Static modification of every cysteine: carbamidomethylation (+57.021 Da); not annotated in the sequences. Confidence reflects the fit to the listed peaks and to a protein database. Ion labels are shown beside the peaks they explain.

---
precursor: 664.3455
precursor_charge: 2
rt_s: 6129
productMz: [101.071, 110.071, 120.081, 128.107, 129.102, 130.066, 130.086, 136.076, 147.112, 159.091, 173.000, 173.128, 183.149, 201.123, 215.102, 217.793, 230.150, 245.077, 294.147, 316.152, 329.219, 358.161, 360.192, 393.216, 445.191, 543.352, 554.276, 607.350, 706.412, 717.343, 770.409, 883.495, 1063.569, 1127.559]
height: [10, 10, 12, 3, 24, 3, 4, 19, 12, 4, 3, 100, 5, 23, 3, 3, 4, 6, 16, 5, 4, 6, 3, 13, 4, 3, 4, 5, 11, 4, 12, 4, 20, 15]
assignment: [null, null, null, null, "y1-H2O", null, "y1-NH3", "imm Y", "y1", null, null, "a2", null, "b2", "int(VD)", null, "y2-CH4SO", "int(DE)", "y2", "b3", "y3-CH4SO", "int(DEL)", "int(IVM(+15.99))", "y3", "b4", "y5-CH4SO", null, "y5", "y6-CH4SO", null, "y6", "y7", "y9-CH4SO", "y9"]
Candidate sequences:
* TVDELYTIVM(+15.99)K: high
Modified residues: oxidation on M10 | Chemical formula: C59H98N12O20S | Calculated monoisotopic mass: 1326.6741 Da | Mass error: +1.8 ppm | Explained intensity: 84% | Cleavages seen: 8 of 10

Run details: Proteins were digested with trypsin. The mass spectrometer used for acquisition was Q Exactive Plus.